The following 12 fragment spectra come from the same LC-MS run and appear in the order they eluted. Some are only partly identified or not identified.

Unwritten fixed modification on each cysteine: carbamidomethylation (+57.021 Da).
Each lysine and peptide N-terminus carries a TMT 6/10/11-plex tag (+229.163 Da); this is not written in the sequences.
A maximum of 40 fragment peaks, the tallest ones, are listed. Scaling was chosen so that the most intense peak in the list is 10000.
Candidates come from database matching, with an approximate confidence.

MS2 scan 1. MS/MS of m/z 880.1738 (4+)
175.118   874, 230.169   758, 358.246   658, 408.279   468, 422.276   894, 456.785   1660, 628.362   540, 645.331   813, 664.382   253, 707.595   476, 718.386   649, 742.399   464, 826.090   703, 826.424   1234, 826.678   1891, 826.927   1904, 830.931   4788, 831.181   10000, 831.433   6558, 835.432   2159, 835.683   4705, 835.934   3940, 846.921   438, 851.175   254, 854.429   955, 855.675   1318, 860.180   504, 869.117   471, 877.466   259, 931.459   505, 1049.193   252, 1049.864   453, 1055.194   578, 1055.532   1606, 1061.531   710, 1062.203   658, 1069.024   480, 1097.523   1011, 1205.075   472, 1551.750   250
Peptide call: KQQS(ph)GGSAAAATDRPQASAPS(ph)ASGAPSGAASR picked at isotope +1 65% / KQQS(ph)GGSAAAATDRPQAS(ph)APSASGAPSGAASR picked at isotope +1 15%
Same sequence; the site is what is uncertain.
Neutral mass: 3516.666 Da (M+1 peak)
Matched peaks (top candidate):
175.118  y1+
230.169  whole tag
358.246  b2++
422.276  b3++
456.785  b4-H3PO4++
628.362  b9-H3PO4++
645.331  y7+
854.429  y19-H3PO4++
931.459  y11+
1069.024  y24-H3PO4++
1097.523  y13-H3PO4+
1205.075  y28-H3PO4++
1551.750  y18-H3PO4+

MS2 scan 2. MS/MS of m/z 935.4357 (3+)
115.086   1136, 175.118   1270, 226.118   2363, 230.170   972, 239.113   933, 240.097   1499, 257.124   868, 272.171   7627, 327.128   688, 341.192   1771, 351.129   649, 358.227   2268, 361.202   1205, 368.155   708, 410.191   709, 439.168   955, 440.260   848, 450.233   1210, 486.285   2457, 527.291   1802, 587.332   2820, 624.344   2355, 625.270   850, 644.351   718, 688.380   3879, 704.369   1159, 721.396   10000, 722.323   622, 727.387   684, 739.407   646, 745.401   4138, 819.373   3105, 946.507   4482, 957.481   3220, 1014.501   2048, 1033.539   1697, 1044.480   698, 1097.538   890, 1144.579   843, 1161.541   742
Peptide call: QQTTGPN(deam)GM(ox)QQQQSPQPPSVS(ph)PR 90%
Modified residues: deamidation on N7, oxidation on M9 and phosphorylation on S21; Elemental formula: C109[13C]4H184N34[15N]O44PS; Calculated monoisotopic mass: 2803.2799 Da; Precursor mass error: +1.9 ppm; Matched intensity: 88%; Bond coverage: 15 of 22; Neutral mass: 2803.285 Da; Order taken from the database: P6-N7, Q10-S14, P15-Q16, S19-V20
Matched peaks:
175.118  y1+
226.118  internal-PQ
230.170  whole tag
257.124  internal-QQ
272.171  y2+
327.128  internal-GPN(deam)G
341.192  y3-H3PO4+
358.227  b1+
361.202  y7-H3PO4++
410.191  y7++
439.168  y3+
440.260  y4-H3PO4+
486.285  b2+
527.291  y5-H3PO4+
587.332  b3+
624.344  y6-H3PO4+
625.270  y5+
688.380  b4+
721.396  y7-H3PO4+
722.323  y6+
727.387  b5-H2O+
745.401  b5+
819.373  y7+
946.507  y9-H3PO4+
957.481  b7+
1014.501  b8+
1033.539  y10-H3PO4+
1044.480  y9+
1097.538  b9-CH4SO+
1161.541  b9+

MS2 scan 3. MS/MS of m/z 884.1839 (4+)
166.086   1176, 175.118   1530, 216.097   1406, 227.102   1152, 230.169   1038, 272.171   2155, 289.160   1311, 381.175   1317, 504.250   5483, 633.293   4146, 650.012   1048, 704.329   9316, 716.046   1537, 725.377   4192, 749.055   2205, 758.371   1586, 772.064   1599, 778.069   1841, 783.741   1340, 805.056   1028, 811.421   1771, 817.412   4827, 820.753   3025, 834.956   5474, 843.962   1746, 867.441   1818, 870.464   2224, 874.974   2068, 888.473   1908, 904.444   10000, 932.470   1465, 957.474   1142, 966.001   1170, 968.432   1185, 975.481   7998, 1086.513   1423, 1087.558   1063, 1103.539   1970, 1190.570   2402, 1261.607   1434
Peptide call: RS(ph)SGVGDRRPSQEGLPGPEASQASLAESQGGR picked at isotope +1 40% / RSS(ph)GVGDRRPSQEGLPGPEASQASLAESQGGR picked at isotope +1 35% / RSSGVGDRRPS(ph)QEGLPGPEASQASLAESQGGR picked at isotope +1 10%
Same sequence; the site is what is uncertain.
Neutral mass: 3532.706 Da (M+1 peak)
Matched peaks (top candidate):
175.118  y1+
216.097  internal-SQ
227.102  internal-PE
230.169  whole tag
289.160  y3+
381.175  internal-PGPE
504.250  y5+
633.293  y6+
704.329  y7+
817.412  y8+
870.464  b7-H3PO4+
904.444  y9+
957.474  y10-H2O+
968.432  b7+
975.481  y10+
1086.513  y11-NH3+
1087.558  b19-H3PO4++
1103.539  y11+
1190.570  y12+
1261.607  y13+

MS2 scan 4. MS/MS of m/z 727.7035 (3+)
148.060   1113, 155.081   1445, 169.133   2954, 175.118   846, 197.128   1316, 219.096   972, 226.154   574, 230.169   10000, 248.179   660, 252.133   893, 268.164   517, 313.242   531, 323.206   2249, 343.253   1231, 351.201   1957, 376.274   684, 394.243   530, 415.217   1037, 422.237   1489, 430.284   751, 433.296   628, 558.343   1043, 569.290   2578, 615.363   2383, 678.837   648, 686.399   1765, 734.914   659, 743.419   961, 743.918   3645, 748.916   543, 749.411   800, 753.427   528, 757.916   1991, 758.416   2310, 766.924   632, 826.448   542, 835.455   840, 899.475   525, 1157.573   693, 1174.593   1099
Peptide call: LSGAGAGSS(ph)GSNKPGPVAE 35% / LSGAGAGS(ph)SGSNKPGPVAE 35% / LSGAGAGSSGS(ph)NKPGPVAE 25%
Same sequence; the site is what is uncertain.
Neutral mass: 2180.089 Da
Matched peaks (top candidate):
148.060  y1+
219.096  y2+
230.169  whole tag
252.133  internal-PGP
268.164  internal-PVA
343.253  b1+
351.201  internal-PGPV
415.217  y4+
422.237  internal-PGPVA
430.284  b2+
558.343  b4+
569.290  y6+
615.363  b5+
686.399  b6+
743.419  b7+
757.916  b13-H3PO4++
758.416  b13-H3PO4++ M+1
899.475  b9-H3PO4+
1157.573  b12-H3PO4+

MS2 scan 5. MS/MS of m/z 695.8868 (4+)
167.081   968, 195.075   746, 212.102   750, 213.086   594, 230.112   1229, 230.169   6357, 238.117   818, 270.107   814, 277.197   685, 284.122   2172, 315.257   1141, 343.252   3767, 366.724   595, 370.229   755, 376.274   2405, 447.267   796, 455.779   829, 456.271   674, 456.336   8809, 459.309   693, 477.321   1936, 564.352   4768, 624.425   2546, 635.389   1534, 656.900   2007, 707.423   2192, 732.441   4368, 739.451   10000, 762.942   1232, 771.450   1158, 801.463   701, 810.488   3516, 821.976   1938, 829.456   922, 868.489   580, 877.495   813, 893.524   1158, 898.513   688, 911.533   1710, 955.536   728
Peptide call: ILPADATQTQTKGPS(ph)PASTK picked at isotope +1 99%
Modified residues: phosphorylation on S15; Elemental formula: C110[13C]12H207N27[15N]3O40P; Calculated monoisotopic mass: 2778.5137 Da; Matched intensity: 86%; Bond coverage: 11 of 19; Neutral mass: 2779.518 Da (M+1 peak); Order taken from the database: P3-A4, Q8-S15
Matched peaks:
212.102  internal-TQ-H2O
230.112  internal-TQ
230.169  whole tag
284.122  internal-PAD
315.257  a1+
343.252  b1+
366.724  y5++
376.274  y1+
456.336  b2+
459.309  y2-H2O+
477.321  y2+
564.352  y3+
624.425  b4+
635.389  y4+
656.900  y9-H3PO4++
707.423  y10-H3PO4++
732.441  y5+
739.451  b5+
771.450  y11-H3PO4++
801.463  y6-H3PO4+
810.488  b6+
821.976  y12-H3PO4++
893.524  b7-H2O+
898.513  y7-H3PO4+
911.533  b7+
955.536  y8-H3PO4+

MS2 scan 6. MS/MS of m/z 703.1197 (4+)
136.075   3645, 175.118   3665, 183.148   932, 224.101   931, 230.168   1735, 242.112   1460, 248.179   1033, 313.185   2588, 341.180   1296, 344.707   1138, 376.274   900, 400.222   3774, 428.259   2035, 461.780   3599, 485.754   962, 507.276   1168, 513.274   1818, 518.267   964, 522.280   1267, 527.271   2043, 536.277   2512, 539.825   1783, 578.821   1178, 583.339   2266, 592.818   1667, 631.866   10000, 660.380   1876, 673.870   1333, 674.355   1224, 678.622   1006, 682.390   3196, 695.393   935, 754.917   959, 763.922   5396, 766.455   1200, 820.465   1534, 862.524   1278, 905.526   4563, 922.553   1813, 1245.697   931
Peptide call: RGWST(ph)GNTLYTPSGVPIQRPGVR picked at isotope +1 55% / RGWS(ph)TGNTLYTPSGVPIQRPGVR picked at isotope +1 45%
Same sequence; the site is what is uncertain.
Neutral mass: 2808.450 Da (M+1 peak)
Matched peaks (top candidate):
136.075  immonium Y
175.118  y1+
224.101  internal-PSG-H2O
230.168  whole tag
242.112  internal-PSG
341.180  internal-PSGV
400.222  b5-H3PO4++
428.259  y4+
461.780  y8++
485.754  b7-H3PO4++
536.277  b8-H3PO4++
539.825  y10++
583.339  y11++
592.818  b9-H3PO4++
631.866  y12++
674.355  b10-H3PO4++
682.390  y13++
695.393  y6-NH3+
754.917  y14-H2O++
763.922  y14++
820.465  y15++
905.526  y8-NH3+
922.553  y8+
1245.697  y12-NH3+

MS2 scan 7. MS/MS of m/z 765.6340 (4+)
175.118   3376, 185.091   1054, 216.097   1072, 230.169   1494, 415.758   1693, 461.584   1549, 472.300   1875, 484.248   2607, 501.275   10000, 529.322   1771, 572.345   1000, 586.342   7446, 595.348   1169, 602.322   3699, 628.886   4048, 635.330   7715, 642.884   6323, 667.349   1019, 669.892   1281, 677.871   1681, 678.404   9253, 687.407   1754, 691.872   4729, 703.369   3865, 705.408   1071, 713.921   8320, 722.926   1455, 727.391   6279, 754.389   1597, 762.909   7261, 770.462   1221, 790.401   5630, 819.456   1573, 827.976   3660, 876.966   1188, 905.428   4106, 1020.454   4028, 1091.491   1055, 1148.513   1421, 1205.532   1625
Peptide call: S(ph)SKSLNNLAALDTGGADDSTTPTQR picked at isotope +1 60% / SS(ph)KSLNNLAALDTGGADDSTTPTQR picked at isotope +1 20% / SSKS(ph)LNNLAALDTGGADDSTTPTQR picked at isotope +1 20%
Same sequence; the site is what is uncertain.
Neutral mass: 3058.507 Da (M+1 peak)
Matched peaks (top candidate):
175.118  y1+
216.097  internal-TGG
230.169  whole tag
415.758  b4-H3PO4++
472.300  b5-H3PO4++
484.248  y4-NH3+
501.275  y4+
529.322  b6-H3PO4++
586.342  b7-H3PO4++
602.322  y5+
635.330  b7++
642.884  b8-H3PO4++
678.404  b9-H3PO4++
691.872  b8++
703.369  y6+
713.921  b10-H3PO4++
727.391  b9++
754.389  b10-NH3++
762.909  b10++
770.462  b11-H3PO4++
790.401  y7+
819.456  b11++
827.976  b12-H3PO4++
876.966  b12++
905.428  y8+
1020.454  y9+
1091.491  y10+
1148.513  y11+
1205.532  y12+

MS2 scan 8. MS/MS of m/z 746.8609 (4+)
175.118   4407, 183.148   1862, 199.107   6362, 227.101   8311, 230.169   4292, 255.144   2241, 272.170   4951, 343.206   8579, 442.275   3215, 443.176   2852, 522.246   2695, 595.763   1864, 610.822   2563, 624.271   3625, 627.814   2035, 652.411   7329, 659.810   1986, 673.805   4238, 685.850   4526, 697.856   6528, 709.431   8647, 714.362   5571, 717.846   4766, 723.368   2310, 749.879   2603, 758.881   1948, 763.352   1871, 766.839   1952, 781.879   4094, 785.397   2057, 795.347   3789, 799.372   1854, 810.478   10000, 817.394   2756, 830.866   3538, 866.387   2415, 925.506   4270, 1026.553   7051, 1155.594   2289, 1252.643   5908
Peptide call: SARS(ph)FANM(ox)GVADGAAPETDTGPLVAPR picked at isotope +1 55% / S(ph)ARSFANM(ox)GVADGAAPETDTGPLVAPR picked at isotope +1 45%
Same sequence; the site is what is uncertain.
Neutral mass: 2983.414 Da (M+1 peak)
Matched peaks (top candidate):
175.118  y1+
199.107  internal-PE-CO
227.101  internal-PE
230.169  whole tag
255.144  y2-NH3+
272.170  y2+
343.206  y3+
442.275  y4+
443.176  internal-PETD
522.246  b7++
595.763  b8++
624.271  b9++
652.411  y6+
673.805  b10++
709.431  y7+
717.846  b12-H3PO4++
766.839  b12++
781.879  b14-H3PO4++
795.347  b13++
810.478  y8+
817.394  b15-H3PO4++
830.866  b14++
866.387  b15++
925.506  y9+
1026.553  y10+
1155.594  y11+
1252.643  y12+

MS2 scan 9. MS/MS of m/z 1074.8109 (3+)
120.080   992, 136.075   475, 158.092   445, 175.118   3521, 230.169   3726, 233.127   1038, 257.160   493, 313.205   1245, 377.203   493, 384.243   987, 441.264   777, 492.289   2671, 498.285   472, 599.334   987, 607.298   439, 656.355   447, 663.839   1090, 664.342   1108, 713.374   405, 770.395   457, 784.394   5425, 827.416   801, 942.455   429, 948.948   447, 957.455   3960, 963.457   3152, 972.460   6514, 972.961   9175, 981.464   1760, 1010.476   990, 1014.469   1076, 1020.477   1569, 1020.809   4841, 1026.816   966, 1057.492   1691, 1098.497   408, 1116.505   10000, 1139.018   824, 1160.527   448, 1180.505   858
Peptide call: M(ox)AGGTGGGGSSDPYSGGSS(ph)LRGTDYEAFVR picked at isotope +1 25% / M(ox)AGGTGGGGSSDPYS(ph)GGSSLRGTDYEAFVR picked at isotope +1 20% / M(ox)AGGTGGGGSSDPYSGGS(ph)SLRGTDYEAFVR picked at isotope +1 20% / M(ox)AGGT(ph)GGGGSSDPYSGGSSLRGTDYEAFVR picked at isotope +1 15%
Same sequence; the site is what is uncertain.
Neutral mass: 3221.411 Da (M+1 peak)
Matched peaks (top candidate):
120.080  immonium F
136.075  immonium Y
158.092  y1-NH3+
175.118  y1+
230.169  whole tag
257.160  y2-NH3+
377.203  b1+
384.243  b2-CH4SO+
441.264  b3-CH4SO+
492.289  y4+
498.285  b4-CH4SO+
599.334  b5-CH4SO+
607.298  y10++
656.355  b6-CH4SO+
663.839  y11++
664.342  y11++ M+1
713.374  b7-CH4SO+
770.395  b8-CH4SO+
784.394  y6+
827.416  b9-CH4SO+
972.460  y18-H3PO4++
972.961  y18-H3PO4++ M+1
1057.492  y9+
1116.505  b12-CH4SO+
1180.505  b12+

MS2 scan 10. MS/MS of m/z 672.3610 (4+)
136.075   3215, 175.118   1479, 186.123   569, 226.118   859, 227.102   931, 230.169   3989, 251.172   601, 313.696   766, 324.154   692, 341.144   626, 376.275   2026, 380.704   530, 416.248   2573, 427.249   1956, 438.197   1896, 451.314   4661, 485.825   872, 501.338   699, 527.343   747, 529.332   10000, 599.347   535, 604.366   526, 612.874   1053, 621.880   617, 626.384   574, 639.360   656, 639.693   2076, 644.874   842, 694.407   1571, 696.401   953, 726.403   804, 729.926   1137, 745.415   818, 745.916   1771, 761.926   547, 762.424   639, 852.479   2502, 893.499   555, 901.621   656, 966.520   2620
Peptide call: WLPPENVAYGNM(ox)S(ph)PAKK picked at isotope +1 85%
Modified residues: oxidation on M12 and phosphorylation on S13; Elemental formula: C111[13C]12H193N25[15N]3O34PS; Calculated monoisotopic mass: 2684.4006 Da; Matched intensity: 68%; Bond coverage: 7 of 16; Neutral mass: 2685.415 Da (M+1 peak); Order taken from the database: P4-E5, V7-S13, P14-K16
Matched peaks:
136.075  immonium Y
227.102  internal-PE
230.169  whole tag
324.154  internal-PPE
341.144  internal-PEN
376.275  y1+
416.248  b1+
438.197  internal-PPEN
451.314  y4++
485.825  y5-H3PO4++
501.338  a2+
529.332  b2+
626.384  b3+
644.874  y8-H3PO4++
726.403  y9-H3PO4++
761.926  y10-H3PO4++
762.424  y10-H3PO4++ M+1
852.479  b5+
901.621  y4+
966.520  b6+

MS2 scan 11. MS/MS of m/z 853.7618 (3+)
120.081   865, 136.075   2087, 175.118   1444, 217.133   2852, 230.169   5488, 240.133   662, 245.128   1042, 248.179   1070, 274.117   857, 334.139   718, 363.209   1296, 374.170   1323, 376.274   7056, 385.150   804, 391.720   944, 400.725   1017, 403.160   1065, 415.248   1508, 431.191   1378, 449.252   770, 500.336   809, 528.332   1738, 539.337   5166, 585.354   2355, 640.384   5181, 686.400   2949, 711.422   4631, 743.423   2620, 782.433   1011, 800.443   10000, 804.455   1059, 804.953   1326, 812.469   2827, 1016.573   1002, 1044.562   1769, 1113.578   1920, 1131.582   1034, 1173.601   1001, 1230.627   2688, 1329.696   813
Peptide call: ANLGTGGPFEGVSS(ph)YTATYK picked at isotope +1 60% / ANLGTGGPFEGVS(ph)SYTATYK picked at isotope +1 40%
Same sequence; the site is what is uncertain.
Neutral mass: 2558.264 Da (M+1 peak)
Matched peaks (top candidate):
120.081  immonium F
136.075  immonium Y
217.133  internal-PF-CO
230.169  whole tag
245.128  internal-PF
334.139  internal-FEG
374.170  internal-PFE
376.274  y1+
415.248  b2+
431.191  internal-GPFE
500.336  a3+
528.332  b3+
539.337  y2+
585.354  b4+
640.384  y3+
686.400  b5+
711.422  y4+
743.423  b6+
782.433  b7-H2O+
800.443  b7+
812.469  y5+
1016.573  a9+
1044.562  b9+
1131.582  y8-H3PO4+
1173.601  b10+
1230.627  b11+
1329.696  b12+

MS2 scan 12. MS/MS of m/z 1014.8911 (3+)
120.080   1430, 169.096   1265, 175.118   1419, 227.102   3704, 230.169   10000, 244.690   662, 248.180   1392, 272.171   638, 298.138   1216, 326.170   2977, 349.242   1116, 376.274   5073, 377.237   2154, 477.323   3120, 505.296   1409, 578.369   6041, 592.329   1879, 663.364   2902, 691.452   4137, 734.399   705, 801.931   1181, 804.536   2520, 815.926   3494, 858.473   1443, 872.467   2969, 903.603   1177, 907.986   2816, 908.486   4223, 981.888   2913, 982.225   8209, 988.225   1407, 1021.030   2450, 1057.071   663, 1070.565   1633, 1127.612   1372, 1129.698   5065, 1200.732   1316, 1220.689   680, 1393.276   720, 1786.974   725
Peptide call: FQSAPGSRVGT(ph)PAYLAPEVILTTK picked at isotope +1 70% / FQSAPGS(ph)RVGTPAYLAPEVILTTK picked at isotope +1 25%
Same sequence; the site is what is uncertain.
Neutral mass: 3041.651 Da (M+1 peak)
Matched peaks (top candidate):
120.080  immonium F
169.096  internal-AP
227.102  internal-PE
230.169  whole tag
298.138  internal-APE
326.170  internal-PEV
349.242  a1+
376.274  y1+
377.237  b1+
477.323  y2+
505.296  b2+
578.369  y3+
592.329  b3+
663.364  b4+
691.452  y4+
734.399  b13-H3PO4++
804.536  y5+
815.926  b14-H3PO4++
872.467  b15-H3PO4++
903.603  y6+
907.986  b16-H3PO4++
908.486  b16-H3PO4++ M+1
981.888  precursor-H3PO4+++
982.225  precursor-H3PO4+++ M+1
1021.030  b18-H3PO4++
1070.565  b19-H3PO4++
1129.698  y8+
1200.732  y9+

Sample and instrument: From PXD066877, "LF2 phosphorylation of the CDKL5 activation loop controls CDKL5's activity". Biological source: Chlamydomonas reinhardtii. Recorded for this sample: method: TMT 6-plex, Q Exactive Plus. Protein digestion was performed with trypsin. The peptide ions were fragmented by HCD.